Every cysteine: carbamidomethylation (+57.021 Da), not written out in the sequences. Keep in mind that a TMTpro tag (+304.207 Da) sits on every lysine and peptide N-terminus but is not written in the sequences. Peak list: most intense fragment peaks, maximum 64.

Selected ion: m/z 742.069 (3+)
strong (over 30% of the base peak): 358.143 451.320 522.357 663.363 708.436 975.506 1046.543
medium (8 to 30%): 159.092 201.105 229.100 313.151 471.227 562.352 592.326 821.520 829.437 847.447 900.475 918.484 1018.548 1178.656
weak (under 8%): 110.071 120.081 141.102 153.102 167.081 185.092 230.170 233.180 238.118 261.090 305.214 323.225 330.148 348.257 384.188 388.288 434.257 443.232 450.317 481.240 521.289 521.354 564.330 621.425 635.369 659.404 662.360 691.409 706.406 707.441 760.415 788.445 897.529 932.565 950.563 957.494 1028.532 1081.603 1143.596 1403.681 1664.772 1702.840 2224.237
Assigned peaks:
451.320  y1 +K
522.357  y2 +A
708.436  y3 +W
821.520  y4 +I
950.563  y5 +E
1081.603  y6 +M
1178.656  y7 +P
434.257  b1 +E
521.289  b2 +S
592.326  b3 +A
663.363  b4 +A
760.415  b5 +P
847.447  b6 +S
918.484  b7 +A
975.506  b8 +G
1046.543  b9 +A
1143.596  b10 +P
1403.681  b12 +ME
1702.840  b14 +IW
691.409  y3-17
829.437  b6-18
900.475  b7-18
957.494  b8-18
1028.532  b9-18
564.330  a3
635.369  a4
1018.548  a9
167.081  PS-18 internal
185.092  PS internal
201.105  PM-28 internal
229.100  PM internal
261.090  ME internal
313.151  PSAG internal
358.143  PME internal
384.188  PSAGA internal
471.227  PMEI internal
481.240  PSAGAP internal
159.092  immonium W
305.214  intact tag
Rank 1: ESAAPSAGAPMEIWAK [99%]
Elemental formula: C87[13C]14H160N20[15N]4O29S
Backbone bonds with an ion: 15 of 15
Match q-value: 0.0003
Source protein: Myosin phosphatase Rho interacting protein (Mprip, A0A0G2JUR5)
Protein positions: 1607-1622
Protein's organism: Rattus norvegicus
Precursor neutral mass: 2223.185 Da

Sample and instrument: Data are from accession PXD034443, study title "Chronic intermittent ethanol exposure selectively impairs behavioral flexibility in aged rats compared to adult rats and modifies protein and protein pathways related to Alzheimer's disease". Sample origin: Rattus norvegicus. Recorded for this sample: material: hippocampus; time: aged (70 weeks old at start); tmt mix: ethanol gavage and water gavage rats; fraction: 2. Cleaved with trypsin. The instrument in this experiment was Q Exactive HF.